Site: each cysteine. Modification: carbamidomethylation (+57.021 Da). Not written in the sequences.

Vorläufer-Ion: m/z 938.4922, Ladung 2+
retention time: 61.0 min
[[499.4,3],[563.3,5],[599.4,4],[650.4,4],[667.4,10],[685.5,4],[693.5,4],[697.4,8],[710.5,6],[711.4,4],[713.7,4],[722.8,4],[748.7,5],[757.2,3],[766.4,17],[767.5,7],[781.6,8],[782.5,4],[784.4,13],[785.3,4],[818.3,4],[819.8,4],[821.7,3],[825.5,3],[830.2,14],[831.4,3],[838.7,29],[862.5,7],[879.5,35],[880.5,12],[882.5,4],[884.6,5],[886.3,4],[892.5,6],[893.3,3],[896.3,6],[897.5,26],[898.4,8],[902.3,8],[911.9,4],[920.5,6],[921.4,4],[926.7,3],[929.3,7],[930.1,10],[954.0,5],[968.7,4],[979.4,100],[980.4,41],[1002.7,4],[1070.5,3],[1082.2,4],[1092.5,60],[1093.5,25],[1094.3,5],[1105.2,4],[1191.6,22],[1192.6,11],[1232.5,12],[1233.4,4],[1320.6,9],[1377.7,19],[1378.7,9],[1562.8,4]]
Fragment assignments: 563.3: y5, 882.5: y8, 979.4: y9, 1092.5: y10, 1191.6: y11, 1320.6: y12, 1377.7: y13, 1562.8: y15, 838.7: y16^2, 784.4: b8, 897.5: b9, 667.4: b7-H2O, 766.4: b8-H2O, 879.5: b9-H2O, 785.3: b8 iso1, 898.4: b9 iso1, 980.4: y9 iso1, 1093.5: y10 iso1, 1192.6: y11 iso1, 1378.7: y13 iso1
ID: TVLGQGEVLPTAFEASEK (almost certain)
Formula: C83H134N20O29; Calculated mass: 1874.9626 Da; Precursor error: +3.9 ppm; Matched intensity: 66%; Bonds covered: 9 of 17; Protein match: Tubulointerstitial nephritis antigen-like (Tinagl1, Q9EQT5); Residues: 194-211; Protein's organism: Rattus norvegicus; Observed mass: 1874.970 Da; Peptide ends: one end was not made by the enzyme; Residues whose order the peaks leave open: T1-V2, G4-Q5, T11-F13, E14-K18

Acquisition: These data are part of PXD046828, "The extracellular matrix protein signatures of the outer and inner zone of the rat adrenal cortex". Sample from Rattus norvegicus. The study compares the extracellular matrix proteome of the outer fraction (capsule, subcapsular cells and zona glomerulosa) and the inner fraction (zona fasciculata/reticularis) of the rat adrenal cortex after decellularization. Samples from male and female rats (three pooled samples per sex and fraction, five animals each) were also compared by sex using label-free quantification. Decellularized ECM pellets solubilized in sodium deoxycholate, reduced, alkylated, trypsin digested, C18 desalted; EASY-nLC Reprosil C18-AQ 80 min gradient, LTQ-Orbitrap Velos positive DDA, CID top 21, label-free LFQ. Conditions of this sample: strain: Sprague-Dawley; extract: decellularized extracellular matrix; sex: female. Enzyme: trypsin. The fragmentation method was CID, and the measurements were made on LTQ Orbitrap Velos. The fragment scans are low resolution (about ±0.5 m/z).